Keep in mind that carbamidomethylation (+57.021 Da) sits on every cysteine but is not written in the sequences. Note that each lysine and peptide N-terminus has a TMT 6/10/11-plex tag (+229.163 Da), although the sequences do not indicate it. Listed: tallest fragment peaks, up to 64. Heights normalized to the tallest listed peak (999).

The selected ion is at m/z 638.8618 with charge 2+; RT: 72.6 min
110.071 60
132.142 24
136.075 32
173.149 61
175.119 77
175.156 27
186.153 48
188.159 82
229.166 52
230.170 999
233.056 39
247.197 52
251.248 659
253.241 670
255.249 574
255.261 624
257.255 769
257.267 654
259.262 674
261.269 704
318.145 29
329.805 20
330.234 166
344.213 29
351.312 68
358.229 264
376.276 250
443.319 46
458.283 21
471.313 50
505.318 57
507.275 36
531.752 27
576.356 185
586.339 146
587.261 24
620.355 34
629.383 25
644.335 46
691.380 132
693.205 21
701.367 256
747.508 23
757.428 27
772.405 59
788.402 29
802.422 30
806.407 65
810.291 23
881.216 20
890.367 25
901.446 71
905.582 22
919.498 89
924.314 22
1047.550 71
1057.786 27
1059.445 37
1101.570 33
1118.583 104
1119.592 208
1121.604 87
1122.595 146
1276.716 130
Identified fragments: [(376.276, "y(1) +K"), (505.318, "y(2) +E"), (576.356, "y(3) +A"), (691.380, "y(4) +D"), (806.407, "y(5) +D"), (919.498, "y(6) +L"), (358.229, "b(1) +Q"), (471.313, "b(2) +L"), (586.339, "b(3) +D"), (701.367, "b(4) +D"), (772.405, "b(5) +A"), (901.446, "b(6) +E"), (788.402, "y(5)-H2O"), (330.234, "a(1)"), (443.319, "a(2)"), (1276.716, "p"), (230.170, "whole tag")]
Plausible peptides:
- QLDDAEK	near certain
PTMs: only the fixed ones
Formula: C49[13C]8H95N11[15N]2O19
Calculated monoisotopic mass: 1275.7076 Da
Precursor mass error: +1.1 ppm
Explained intensity: 29%
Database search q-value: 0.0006
Source protein: Laminin, gamma 1 (MGAL_10B079776, A0A8B6GPC6)
Residues: 1572-1578
Protein's organism: Mytilus galloprovincialis
Observed mass: 1275.709 Da

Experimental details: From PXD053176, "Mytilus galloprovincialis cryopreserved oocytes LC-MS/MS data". Biological source: Mytilus galloprovincialis. The sample: material: oocytes; multiplexed conditions: seawater control, DMSO 1.5 M, ethylene glycol 1.5 M, each cryoprotectant with flash freezing or monitored slow freezing; fraction: 2. Proteolysis was carried out with trypsin. Acquisition instrument: LTQ Orbitrap Elite.